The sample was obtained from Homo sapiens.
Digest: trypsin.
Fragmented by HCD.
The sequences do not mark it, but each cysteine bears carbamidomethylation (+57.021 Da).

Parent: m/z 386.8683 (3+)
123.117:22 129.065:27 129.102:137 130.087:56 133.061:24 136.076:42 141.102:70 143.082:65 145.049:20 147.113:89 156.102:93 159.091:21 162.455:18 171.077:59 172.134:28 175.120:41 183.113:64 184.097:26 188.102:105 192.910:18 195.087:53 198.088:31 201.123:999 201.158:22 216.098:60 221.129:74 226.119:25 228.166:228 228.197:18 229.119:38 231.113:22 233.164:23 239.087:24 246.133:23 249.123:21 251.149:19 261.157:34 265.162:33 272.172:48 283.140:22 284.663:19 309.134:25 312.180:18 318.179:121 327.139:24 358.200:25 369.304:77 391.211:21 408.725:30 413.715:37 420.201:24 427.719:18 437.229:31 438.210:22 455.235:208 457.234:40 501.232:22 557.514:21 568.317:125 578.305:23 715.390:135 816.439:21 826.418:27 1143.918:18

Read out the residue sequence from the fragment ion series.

Precursor: m/z 386.8683; charge: 3+; neutral mass: 1157.583 Da.

Here is the y series, read from the C-terminus and starting from water plus a proton (19.018):
y1 147.113: +128.095 = K
y2 261.157: +114.044 = N
y3 318.179: +57.022 = G
y4 455.235: +137.056 = H
y5 568.317: +113.082 = L/I
y6 715.390: +147.073 = F
y7 816.439: +101.049 = T
MH+ exceeds the last y ion by 342.15, corresponding to an unresolved gap

Together the steps give <342.15>TFLHGNK, with each open stretch written as its mass. L is written for L/I.

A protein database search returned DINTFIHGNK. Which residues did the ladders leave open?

DIN weighs 342.154, for the gap of 342.15.
Whole peptide: calculated 1157.583 Da, measured 1157.583.

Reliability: 99%
Peaks accounted for:
147.113: y1
261.157: y2
318.179: y3
455.235: y4
568.317: y5
284.663: y5++
715.390: y6
358.200: y6++
816.439: y7
408.725: y7++
229.119: b2
129.102: y1-H2O
130.087: y1-NH3
437.229: y4-H2O
438.210: y4-NH3
457.234: y8-NH3++
201.123: a2
188.102: int NT-CO
195.087: int HG
198.088: int NT-H2O
216.098: int NT
221.129: int TF-CO
231.113: int TF-H2O
249.123: int TF
251.149: int IH
309.134: int HGN